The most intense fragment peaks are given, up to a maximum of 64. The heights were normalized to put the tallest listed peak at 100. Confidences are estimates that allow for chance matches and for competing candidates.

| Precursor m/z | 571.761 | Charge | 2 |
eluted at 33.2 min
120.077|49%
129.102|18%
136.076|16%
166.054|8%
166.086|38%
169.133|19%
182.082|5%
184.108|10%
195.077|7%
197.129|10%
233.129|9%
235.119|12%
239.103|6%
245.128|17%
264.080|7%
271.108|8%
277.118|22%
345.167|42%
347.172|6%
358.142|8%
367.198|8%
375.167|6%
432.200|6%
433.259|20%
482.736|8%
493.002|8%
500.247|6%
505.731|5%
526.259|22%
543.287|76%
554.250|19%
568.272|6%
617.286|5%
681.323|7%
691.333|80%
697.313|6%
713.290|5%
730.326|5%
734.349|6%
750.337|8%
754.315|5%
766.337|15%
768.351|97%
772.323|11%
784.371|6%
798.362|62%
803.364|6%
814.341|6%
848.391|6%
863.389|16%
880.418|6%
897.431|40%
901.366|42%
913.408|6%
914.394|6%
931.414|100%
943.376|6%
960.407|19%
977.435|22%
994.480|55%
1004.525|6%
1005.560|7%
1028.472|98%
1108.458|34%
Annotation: 931.414 y7, 1028.472 y8, 768.351 y6, 166.086 y1, 977.435 b8, 277.118 y2-H2O, 960.407 b8-NH3, 136.076 immonium Y, 184.108 a2, 750.337 y6-H2O, 358.142 b3-NH3, 195.077 b2-NH3, 681.323 y5, 734.349 int(PYSRET), 375.167 b3, 848.391 b7, 347.172 a3, 914.394 y7-NH3, 913.408 y7-H2O, 505.731 y8-H2O²⁺, 730.326 b6-NH3
Sequences that fit:
#1 NPYSRETEF | 99%
Calculated mass: 1141.5040 Da | Explained intensity: 38% | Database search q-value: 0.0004 | Protein match: PAN2-PAN3 deadenylation complex catalytic subunit PAN2 (PAN2, Q504Q3) | Location: 366-374 | Protein's organism: Homo sapiens | Precursor neutral mass: 1141.507 Da
Probably mixed in: FPVTENSKGY (2+, m/z 571.28): 182.082 y1, 239.103 y2, 245.128 b2, 367.198 y3, 568.272 y5, 697.313 y6, 798.362 y7, 897.431 y8, 994.480 y9

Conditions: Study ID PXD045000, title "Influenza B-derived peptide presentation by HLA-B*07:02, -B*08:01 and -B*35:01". The sample analysed here came from Homo sapiens. Sample conditions: strain: C1R.B*35:01; material: B-lymphoblastoid cells; genotype: transfected with HLA-B*35:01; treatment: uninfected; extract: HLA class I peptides immunopurified with W6/32 antibody; fraction: pool 4. Digestion protocol: none (no protease). Tandem mass spectra were obtained on Q Exactive.